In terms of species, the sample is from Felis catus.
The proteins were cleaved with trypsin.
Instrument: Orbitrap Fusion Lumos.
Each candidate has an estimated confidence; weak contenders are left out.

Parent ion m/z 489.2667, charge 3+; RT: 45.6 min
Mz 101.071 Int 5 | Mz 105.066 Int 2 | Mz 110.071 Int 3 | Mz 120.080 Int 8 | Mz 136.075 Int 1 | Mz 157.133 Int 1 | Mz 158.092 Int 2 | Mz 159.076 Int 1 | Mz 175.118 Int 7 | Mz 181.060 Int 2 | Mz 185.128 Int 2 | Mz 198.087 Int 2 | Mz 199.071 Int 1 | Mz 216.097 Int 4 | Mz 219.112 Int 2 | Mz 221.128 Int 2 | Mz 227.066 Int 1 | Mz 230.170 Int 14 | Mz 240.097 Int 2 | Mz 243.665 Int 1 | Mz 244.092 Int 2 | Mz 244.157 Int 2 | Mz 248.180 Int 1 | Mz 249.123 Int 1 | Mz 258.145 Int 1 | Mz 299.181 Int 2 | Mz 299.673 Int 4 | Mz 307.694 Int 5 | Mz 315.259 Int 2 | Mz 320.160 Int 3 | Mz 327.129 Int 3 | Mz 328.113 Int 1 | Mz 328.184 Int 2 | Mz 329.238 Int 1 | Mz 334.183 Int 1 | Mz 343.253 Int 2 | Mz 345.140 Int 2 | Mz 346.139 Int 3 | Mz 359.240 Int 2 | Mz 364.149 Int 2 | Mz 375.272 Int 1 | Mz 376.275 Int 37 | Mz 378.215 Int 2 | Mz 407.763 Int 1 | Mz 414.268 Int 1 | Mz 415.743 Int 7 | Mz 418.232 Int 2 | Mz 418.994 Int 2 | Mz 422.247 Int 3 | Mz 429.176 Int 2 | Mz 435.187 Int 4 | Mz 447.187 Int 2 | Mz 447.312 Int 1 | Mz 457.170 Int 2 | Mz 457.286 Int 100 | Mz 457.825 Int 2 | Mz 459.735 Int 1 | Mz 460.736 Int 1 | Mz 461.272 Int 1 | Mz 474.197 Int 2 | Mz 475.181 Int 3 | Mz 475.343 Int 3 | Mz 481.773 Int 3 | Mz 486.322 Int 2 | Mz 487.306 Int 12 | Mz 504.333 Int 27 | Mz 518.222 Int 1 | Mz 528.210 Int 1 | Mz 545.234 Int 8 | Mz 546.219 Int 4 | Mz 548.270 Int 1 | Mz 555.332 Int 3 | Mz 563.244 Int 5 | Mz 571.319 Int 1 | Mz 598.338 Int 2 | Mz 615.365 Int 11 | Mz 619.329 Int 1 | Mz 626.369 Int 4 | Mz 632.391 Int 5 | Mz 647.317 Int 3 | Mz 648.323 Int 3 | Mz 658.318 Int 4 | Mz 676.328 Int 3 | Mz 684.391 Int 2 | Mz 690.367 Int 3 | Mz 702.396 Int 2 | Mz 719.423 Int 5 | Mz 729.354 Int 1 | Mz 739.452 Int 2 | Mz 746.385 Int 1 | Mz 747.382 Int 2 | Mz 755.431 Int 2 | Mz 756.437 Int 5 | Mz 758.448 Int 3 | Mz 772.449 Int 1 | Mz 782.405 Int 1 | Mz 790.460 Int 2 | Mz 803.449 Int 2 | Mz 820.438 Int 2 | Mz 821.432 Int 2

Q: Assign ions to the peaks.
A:
- a1, 101.071
- imm(F), 120.080
- a2, 216.097
- b2-NH3, 227.066
- cleaved tag, 230.170
- b2, 244.092
- y2-NH3(2+), 244.157
- internal-TFA, 320.160
- b3-H2O, 327.129
- b3-NH3, 328.113
- b3, 345.140
- internal-DTF-H2O, 346.139
- internal-DTF, 364.149
- y1, 376.275
- internal-DTFA, 435.187
- b4-H2O, 474.197
- b4-NH3, 475.181
- y2-H2O, 486.322
- y2-NH3, 487.306
- y2, 504.333
- b5-H2O, 545.234
- b5-NH3, 546.219
- b5, 563.244
- y3-NH3, 615.365
- y3, 632.391
- b6-H2O, 658.318
- b6, 676.328
- y4-NH3, 702.396
- y4, 719.423
- b7-H2O, 729.354
- y5-H2O, 772.449
- y5, 790.460

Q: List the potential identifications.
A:
- QDTFALASQQK[+229.1629] - confident, 99%

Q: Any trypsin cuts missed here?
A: Missed sites: 0.

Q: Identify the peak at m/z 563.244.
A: What appears at m/z 563.244 is b5, namely the first 5 residues (QDTFA), charge 1+.